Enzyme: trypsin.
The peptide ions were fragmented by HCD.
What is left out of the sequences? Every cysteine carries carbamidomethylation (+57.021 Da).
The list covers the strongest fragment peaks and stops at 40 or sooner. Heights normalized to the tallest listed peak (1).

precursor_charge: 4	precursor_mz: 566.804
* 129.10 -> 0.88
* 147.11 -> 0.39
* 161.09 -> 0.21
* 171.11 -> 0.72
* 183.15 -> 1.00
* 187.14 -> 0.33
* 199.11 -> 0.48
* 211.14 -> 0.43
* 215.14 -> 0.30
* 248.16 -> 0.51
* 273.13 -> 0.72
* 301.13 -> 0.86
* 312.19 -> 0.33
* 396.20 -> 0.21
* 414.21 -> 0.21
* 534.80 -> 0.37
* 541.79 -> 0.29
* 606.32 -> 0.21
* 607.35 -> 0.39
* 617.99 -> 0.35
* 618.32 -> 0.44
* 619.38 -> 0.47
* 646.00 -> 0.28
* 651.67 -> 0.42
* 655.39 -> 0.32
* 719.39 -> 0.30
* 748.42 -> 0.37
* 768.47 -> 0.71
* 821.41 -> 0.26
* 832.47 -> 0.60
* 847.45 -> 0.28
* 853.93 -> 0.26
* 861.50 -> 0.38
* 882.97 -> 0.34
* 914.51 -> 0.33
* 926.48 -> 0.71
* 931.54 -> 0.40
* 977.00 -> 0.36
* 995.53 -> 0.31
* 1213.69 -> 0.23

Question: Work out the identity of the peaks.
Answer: 147.11 -> y1; 248.16 -> y2; 619.38 -> y6; 748.42 -> y7; 861.50 -> y8; 1213.69 -> y11; 607.35 -> y11(2+); 847.45 -> y15(2+); 882.97 -> y16(2+); 926.48 -> y17(2+); 617.99 -> y17(3+); 977.00 -> y18(2+); 651.67 -> y18(3+); 199.11 -> b2; 312.19 -> b3; 129.10 -> y1-18; 171.11 -> a2; 618.32 -> y17(3+) M+1

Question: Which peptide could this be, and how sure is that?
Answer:
  TPLTSADEHVHSKLEGSKVTK [99%]

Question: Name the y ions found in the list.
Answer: y1, y2, y6, y7, y8, y11, y15, y16, y17 and y18.

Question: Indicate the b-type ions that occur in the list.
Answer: b2 and b3.